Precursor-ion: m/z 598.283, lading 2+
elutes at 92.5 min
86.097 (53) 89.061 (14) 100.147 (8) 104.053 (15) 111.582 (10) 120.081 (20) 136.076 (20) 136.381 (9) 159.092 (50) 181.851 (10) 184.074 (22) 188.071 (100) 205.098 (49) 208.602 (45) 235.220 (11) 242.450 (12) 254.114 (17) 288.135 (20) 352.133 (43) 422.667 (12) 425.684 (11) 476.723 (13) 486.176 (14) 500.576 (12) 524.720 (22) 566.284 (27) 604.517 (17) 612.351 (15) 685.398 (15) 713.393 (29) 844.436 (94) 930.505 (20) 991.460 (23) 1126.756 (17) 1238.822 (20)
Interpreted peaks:
y1 205.098
y2 352.133
b6 612.351
b7 713.393
b8 844.436
b9 991.460
y2-CH4SO 288.135
b3-H2O 254.114
a7 685.398
p-CH4SO^2 566.284
immonium L/I 86.097
immonium M 104.053
immonium W 159.092
Interpretation: [Acetyl]-ASAARLTMM[Oxidation]W, 0.90
Molecular formula: C51H82N14O15S2 | Calculated mass: 1194.5526 Da | Share of listed intensity explained: 51% | Bond coverage: 4 of 9 | From protein: E3 ubiquitin-protein ligase TRIM21 (TRIM21, P19474) | Protein's organism: Homo sapiens

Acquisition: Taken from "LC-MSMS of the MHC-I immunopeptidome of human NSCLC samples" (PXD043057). Taxonomy: Homo sapiens. The samples were not digested with a protease. The instrument used was orbitrap.